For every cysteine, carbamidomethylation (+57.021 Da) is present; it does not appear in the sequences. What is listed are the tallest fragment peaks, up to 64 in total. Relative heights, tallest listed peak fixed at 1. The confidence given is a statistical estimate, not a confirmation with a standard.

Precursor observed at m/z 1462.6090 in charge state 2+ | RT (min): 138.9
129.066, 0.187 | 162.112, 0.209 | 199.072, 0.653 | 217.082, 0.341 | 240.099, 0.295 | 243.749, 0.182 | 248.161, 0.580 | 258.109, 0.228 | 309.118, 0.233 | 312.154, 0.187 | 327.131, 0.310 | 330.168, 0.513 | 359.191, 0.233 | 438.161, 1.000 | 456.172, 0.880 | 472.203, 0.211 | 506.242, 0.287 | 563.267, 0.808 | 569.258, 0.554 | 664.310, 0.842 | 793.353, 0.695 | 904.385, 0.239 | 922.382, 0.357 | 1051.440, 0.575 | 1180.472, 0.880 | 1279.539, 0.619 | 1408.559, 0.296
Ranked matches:
1) EQSELDQDLDDVEEVEEEETGEETK (0.90)
Modifications: none
Formula: C117H182N28O59
Monoisotopic mass: 2923.2102 Da
Order not shown by the fragments: E1-Q2, S3-E14, T24-K25
What each peak is: y2 (248.161), y4 (506.242), y5 (563.267), y6 (664.310), y7 (793.353), y8 (922.382), y9 (1051.440), y10 (1180.472), y11 (1279.539), b2 (258.109), y3-H2O (359.191), y8-H2O (904.385), b2-H2O (240.099), b3-H2O (327.131), b4-H2O (456.172), b5-H2O (569.258), int. SE-H2O (199.072), int. SE (217.082), int. LDQD (472.203)

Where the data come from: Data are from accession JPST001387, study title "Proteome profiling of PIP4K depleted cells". Derived from Homo sapiens. Conditions of this sample: strain: U2OS; material: cells. Digestion enzyme: trypsin. Spectrometer: Q Exactive.